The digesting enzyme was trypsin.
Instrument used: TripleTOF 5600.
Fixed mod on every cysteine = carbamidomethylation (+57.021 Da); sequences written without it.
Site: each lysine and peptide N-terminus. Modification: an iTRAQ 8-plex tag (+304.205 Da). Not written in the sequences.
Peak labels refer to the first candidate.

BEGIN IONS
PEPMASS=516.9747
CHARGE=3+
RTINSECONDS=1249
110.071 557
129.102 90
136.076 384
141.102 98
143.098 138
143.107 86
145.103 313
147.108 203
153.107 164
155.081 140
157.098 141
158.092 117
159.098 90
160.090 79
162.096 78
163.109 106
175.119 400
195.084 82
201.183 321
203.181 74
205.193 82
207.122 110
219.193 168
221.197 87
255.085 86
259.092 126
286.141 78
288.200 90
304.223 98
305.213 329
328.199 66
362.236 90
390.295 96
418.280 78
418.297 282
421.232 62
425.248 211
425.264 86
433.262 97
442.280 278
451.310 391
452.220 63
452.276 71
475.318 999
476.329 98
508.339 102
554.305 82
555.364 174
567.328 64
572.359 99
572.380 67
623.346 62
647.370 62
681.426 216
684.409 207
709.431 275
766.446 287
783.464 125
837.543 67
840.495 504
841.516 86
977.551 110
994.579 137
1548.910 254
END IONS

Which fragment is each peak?
- y1 +R, 175.119
- y2 +L, 288.200
- y4 +PG, 442.280
- y5 +I, 555.364
- y6 +E, 684.409
- y7 +V, 783.464
- y8 +G, 840.495
- y9 +H, 977.551
- b1 +I, 418.297
- b2 +G, 475.318
- b3 +P, 572.380
- b4 +H, 709.431
- b5 +G, 766.446
- b6 2+ +V, 433.262
- b7 +E, 994.579
- y1-NH3, 158.092
- y3-NH3, 328.199
- y4-NH3, 425.248
- a1, 390.295
- precursor, 1548.910
- internal-GV-CO, 129.102
- internal-GP, 155.081
- internal-GV, 157.098
- internal-GVE, 286.141
- immonium H, 110.071
- whole tag, 305.213

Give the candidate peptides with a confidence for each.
{"IGPHGVEIPGLR": "99%"}

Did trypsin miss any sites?
There are none.